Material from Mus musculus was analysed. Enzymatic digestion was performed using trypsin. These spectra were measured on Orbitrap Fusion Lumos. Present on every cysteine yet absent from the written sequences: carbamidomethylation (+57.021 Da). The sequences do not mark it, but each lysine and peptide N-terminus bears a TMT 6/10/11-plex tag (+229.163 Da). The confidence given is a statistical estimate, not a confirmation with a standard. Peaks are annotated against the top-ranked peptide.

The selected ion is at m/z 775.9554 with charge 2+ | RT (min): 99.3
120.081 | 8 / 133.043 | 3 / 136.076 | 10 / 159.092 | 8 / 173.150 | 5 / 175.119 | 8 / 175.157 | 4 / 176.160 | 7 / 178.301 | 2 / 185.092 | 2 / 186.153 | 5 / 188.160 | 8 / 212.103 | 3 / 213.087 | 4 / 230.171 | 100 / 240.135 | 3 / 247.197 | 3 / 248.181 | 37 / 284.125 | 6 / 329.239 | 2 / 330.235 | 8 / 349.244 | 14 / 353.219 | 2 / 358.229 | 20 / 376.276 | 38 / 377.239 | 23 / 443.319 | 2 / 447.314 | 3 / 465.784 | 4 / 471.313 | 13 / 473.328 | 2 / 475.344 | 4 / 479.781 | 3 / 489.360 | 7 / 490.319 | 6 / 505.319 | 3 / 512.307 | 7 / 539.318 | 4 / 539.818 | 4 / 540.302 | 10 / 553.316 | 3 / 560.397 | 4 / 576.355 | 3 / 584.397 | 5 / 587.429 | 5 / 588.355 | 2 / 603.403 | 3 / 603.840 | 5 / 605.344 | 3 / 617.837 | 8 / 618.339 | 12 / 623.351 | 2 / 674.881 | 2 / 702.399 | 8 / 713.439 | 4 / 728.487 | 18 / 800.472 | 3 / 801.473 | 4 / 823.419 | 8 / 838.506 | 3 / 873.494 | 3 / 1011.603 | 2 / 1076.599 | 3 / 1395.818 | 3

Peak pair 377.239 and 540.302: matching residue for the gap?
Gap: 163.063 | Match: tyrosine (Y) | Residue mass: 163.063

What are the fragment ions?
y1 (376.276), y2 (489.360), y3 (560.397), y5 (728.487), y8 (1011.603), b1 (377.239), b2 (540.302), b5 (823.419), a1 (349.244), a2 (512.307), internal PAA (240.135), internal PAD (284.125), internal PAAL (353.219), imm(F) (120.081), imm(Y) (136.076), tag ion (230.171)

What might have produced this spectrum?
FYPADPAALK (99%)